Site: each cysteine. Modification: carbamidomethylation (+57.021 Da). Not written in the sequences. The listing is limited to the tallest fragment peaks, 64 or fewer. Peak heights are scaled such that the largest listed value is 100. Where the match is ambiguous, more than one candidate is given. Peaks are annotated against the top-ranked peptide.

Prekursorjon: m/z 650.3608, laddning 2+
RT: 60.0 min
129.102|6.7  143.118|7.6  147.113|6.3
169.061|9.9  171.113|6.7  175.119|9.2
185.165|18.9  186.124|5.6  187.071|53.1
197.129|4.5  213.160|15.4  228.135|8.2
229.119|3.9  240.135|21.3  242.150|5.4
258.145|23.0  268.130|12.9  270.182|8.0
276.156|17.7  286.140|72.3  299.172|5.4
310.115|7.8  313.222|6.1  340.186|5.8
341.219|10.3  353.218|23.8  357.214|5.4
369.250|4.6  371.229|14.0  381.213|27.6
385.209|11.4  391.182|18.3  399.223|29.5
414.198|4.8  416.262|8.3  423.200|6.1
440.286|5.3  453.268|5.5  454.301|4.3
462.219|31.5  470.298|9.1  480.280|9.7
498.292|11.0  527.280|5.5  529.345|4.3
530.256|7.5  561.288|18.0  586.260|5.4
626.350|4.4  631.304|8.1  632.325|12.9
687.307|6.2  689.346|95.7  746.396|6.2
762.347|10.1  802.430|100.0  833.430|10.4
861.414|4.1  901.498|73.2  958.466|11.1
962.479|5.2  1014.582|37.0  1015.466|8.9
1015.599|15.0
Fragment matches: 147.113 y1; 276.156 y2; 391.182 y3; 462.219 y4; 561.288 y5; 632.325 y6; 689.346 y7; 802.430 y8; 901.498 y9; 1014.582 y10; 187.071 b2; 286.140 b3; 399.223 b4; 498.292 b5; 129.102 y1-H2O; 169.061 b2-H2O; 268.130 b3-H2O; 381.213 b4-H2O; 480.280 b5-H2O; 258.145 a3; 371.229 a4; 470.298 a5; 143.118 int LG-CO; 171.113 int LG; 185.165 int VI-CO; 213.160 int VI; 228.135 int GAV; 242.150 int LGA; 270.182 int GVI; 299.172 int GAVA; 341.219 int VLGA; 369.250 int GVIV
Best candidate: EGVIVLGAVADEK (confidence 99%)
Chemical formula: C57H98N14O20
Theoretical neutral mass: 1298.7082 Da
Precursor mass error: -0.9 ppm
Intensity explained: 76%
Bonds covered: 11 of 12
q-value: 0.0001
Protein match: Alanine--tRNA ligase (alaS, A0A857DI90)
Organism: Dehalobacter restrictus
Observed mass: 1298.707 Da
Order not shown by the fragments: E1-G2
Likely also present: DGHLYTPSLESGCLAGIR (3+), giving 175.119 y1; 310.115 b3; 416.262 y4; 423.200 b4; 529.345 y5; 586.260 b5; 687.307 b6; 746.396 y7; 833.430 y8; 962.479 y9

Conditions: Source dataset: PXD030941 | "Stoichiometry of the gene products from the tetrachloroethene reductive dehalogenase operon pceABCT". Sample source (organism): Dehalobacter restrictus. The sample was digested using trypsin. The spectra come from Orbitrap Exploris 480, and fragmentation was by HCD.